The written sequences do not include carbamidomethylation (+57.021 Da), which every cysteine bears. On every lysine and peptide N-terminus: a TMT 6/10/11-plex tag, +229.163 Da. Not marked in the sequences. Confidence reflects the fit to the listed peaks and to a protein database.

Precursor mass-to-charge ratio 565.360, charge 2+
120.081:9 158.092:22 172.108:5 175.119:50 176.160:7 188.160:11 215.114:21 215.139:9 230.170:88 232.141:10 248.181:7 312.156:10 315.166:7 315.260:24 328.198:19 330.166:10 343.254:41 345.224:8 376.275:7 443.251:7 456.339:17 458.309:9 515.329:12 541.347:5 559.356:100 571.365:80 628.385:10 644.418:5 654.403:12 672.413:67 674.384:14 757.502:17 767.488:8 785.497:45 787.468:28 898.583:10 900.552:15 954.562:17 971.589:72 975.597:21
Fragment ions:
y1-NH3 158.092
y1 175.119
y2-NH3 215.114
internal TL 215.139
whole tag 230.170
y2 232.141
internal LDT-H2O 312.156
a1 315.260
y3-NH3 328.198
internal LDT 330.166
b1 343.254
y3 345.224
internal LDTL 443.251
b2 456.339
y4 458.309
y5-H2O 541.347
y5 559.356
b3 571.365
a4 644.418
b4-H2O 654.403
b4 672.413
y6 674.384
a5 757.502
b5-H2O 767.488
b5 785.497
y7 787.468
b6 898.583
Hits:
#1 LLDTLLGR (very strong)
Mods: only the fixed ones
Molecular formula: C48[13C]4H93N12[15N]O14
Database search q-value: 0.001
Protein: Pulmonary surfactant-associated protein B (SFTPB, P07988)
Measured neutral mass: 1128.705 Da
Specificity: one end was not made by the enzyme
Order not fixed by the main ion series: none

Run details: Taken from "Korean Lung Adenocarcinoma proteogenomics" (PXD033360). Taxonomy: Homo sapiens. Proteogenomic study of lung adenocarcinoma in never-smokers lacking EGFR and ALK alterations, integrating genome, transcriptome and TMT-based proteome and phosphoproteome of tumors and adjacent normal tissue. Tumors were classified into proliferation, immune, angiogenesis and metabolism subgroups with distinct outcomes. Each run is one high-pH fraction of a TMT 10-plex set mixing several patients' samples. Conditions of this sample: material: lung tissue; clinical group: never-smoker lung adenocarcinoma without EGFR or ALK alteration; extract: tryptic peptides, high-pH reversed-phase fraction, global proteome; fraction: 2. The digesting enzyme was trypsin. These are HCD spectra acquired on Q Exactive.